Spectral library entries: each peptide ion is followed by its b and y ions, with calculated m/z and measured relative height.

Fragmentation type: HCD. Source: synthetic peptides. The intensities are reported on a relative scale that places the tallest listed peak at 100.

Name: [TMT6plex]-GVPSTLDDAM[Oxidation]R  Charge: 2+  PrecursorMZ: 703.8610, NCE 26
	175.119=15 [y1]
	287.192=14 [b1]
	322.154=2 [y2]
	386.260=100 [b2]
	393.191=50 [y3]
	483.313=2 [b3]
	508.218=39 [y4]
	570.345=3 [b4]
	623.245=2 [y5]
	784.477=6 [b6]
	837.377=2 [y7]
	899.504=49 [b7]
	1014.531=53 [b8]
	1021.462=47 [y9]
	1085.568=9 [b9]
	1120.530=3 [y10]
	1232.603=5 [b10]

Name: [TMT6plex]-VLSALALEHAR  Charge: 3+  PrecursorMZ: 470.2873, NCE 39
	175.119=27 [y1]
	192.111=11 [y3++]
	246.156=16 [y2]
	256.632=2 [y4++]
	313.174=7 [y5++]
	329.239=27 [b1]
	348.693=4 [y6++]
	383.215=47 [y3]
	442.323=25 [b2]
	512.258=48 [y4]
	529.355=71 [b3]
	600.392=100 [b4]
	625.342=39 [y5]
	696.379=42 [y6]
	713.476=32 [b5]
	784.513=15 [b6]
	809.463=5 [y7]
	897.597=1 [b7]

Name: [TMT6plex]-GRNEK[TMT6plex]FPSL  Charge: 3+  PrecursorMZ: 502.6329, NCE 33
	132.102=10 [y1]
	219.134=13 [y2]
	222.150=21 [b2++]
	279.172=17 [b3++]
	316.187=100 [y3]
	343.693=33 [b4++]
	463.255=21 [y4]
	522.322=15 [b5++]
	532.303=4 [y7++]
	595.856=19 [b6++]
	686.378=6 [b4]
	687.898=4 [b8++]
	820.513=10 [y5]
	949.556=4 [y6]

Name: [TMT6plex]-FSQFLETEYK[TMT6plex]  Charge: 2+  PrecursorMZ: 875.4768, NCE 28
	376.276=100 [y1]
	377.239=90 [b1]
	464.271=45 [b2]
	539.339=98 [y2]
	592.329=76 [b3]
	668.382=31 [y3]
	739.398=65 [b4]
	769.429=90 [y4]
	852.482=77 [b5]
	898.472=87 [y5]
	981.524=75 [b6]
	1011.556=70 [y6]
	1082.572=23 [b7]
	1158.624=53 [y7]
	1211.615=77 [b8]
	1286.683=38 [y8]
	1373.715=92 [y9]
	1374.678=63 [b9]

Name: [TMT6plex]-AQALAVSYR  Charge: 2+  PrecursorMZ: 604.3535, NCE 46
	175.119=84 [y1]
	301.207=45 [b1]
	338.182=14 [y2]
	425.214=12 [y3]
	429.266=65 [b2]
	500.303=100 [b3]
	524.283=6 [y4]
	595.320=8 [y5]
	613.387=64 [b4]
	684.424=46 [b5]
	708.404=5 [y6]
	779.441=6 [y7]
	783.493=5 [b6]
	870.525=2 [b7]
	907.500=4 [y8]

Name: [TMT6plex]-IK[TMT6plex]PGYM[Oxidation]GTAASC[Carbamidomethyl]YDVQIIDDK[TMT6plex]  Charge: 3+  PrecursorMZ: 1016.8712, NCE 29
	343.254=18 [b1]
	350.760=14 [b2++]
	376.276=90 [y1]
	427.797=4 [b4++]
	491.303=59 [y2]
	509.328=9 [b5++]
	582.846=8 [b6++]
	606.330=62 [y3]
	611.357=5 [b7++]
	661.881=21 [b8++]
	697.399=32 [b9++]
	700.512=51 [b2]
	719.414=100 [y4]
	732.918=29 [b10++]
	776.434=15 [b11++]
	832.498=56 [y5]
	854.586=3 [b4]
	856.449=9 [b12++]
	937.981=4 [b13++]
	960.556=51 [y6]
	995.494=54 [b14++]
	1045.029=13 [b15++]
	1059.625=32 [y7]
	1109.058=16 [b16++]
	1164.685=4 [b6]
	1174.652=26 [y8]
	1337.715=20 [y9]
	1393.791=6 [b9]
	1464.828=8 [b10]
	1497.746=9 [y10]
	1584.778=14 [y11]
	1655.815=5 [y12]

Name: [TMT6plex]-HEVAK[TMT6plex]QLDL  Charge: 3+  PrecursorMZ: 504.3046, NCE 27
	132.102=11 [y1]
	247.129=33 [y2]
	248.639=15 [b2++]
	298.174=40 [b3++]
	333.692=22 [b4++]
	360.213=7 [y3]
	367.229=11 [b1]
	488.271=5 [y4]
	496.272=25 [b2]
	512.321=96 [b5++]
	576.351=100 [b6++]
	595.340=9 [b3]
	632.893=45 [b7++]
	666.377=4 [b4]
	690.406=42 [b8++]
	845.529=7 [y5]
	916.567=9 [y6]

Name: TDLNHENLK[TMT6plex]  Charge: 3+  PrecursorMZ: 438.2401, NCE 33
	217.082=34 [b2]
	376.276=100 [y1]
	435.256=72 [y5++]
	489.360=39 [y2]
	492.277=23 [y6++]
	548.819=15 [y7++]
	603.403=74 [y3]
	606.333=27 [y8++]
	732.445=65 [y4]
	869.504=10 [y5]

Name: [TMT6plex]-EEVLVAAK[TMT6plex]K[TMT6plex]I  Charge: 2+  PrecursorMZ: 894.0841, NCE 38
	359.213=46 [b1]
	488.255=92 [b2]
	489.360=23 [y2]
	587.324=77 [b3]
	700.408=100 [b4]
	799.476=48 [b5]
	828.537=51 [b9++]
	846.618=19 [y3]
	870.513=31 [b6]
	917.655=37 [y4]
	941.551=18 [b7]
	988.692=70 [y5]
	1087.760=47 [y6]
	1200.844=36 [y7]
	1299.913=22 [y8]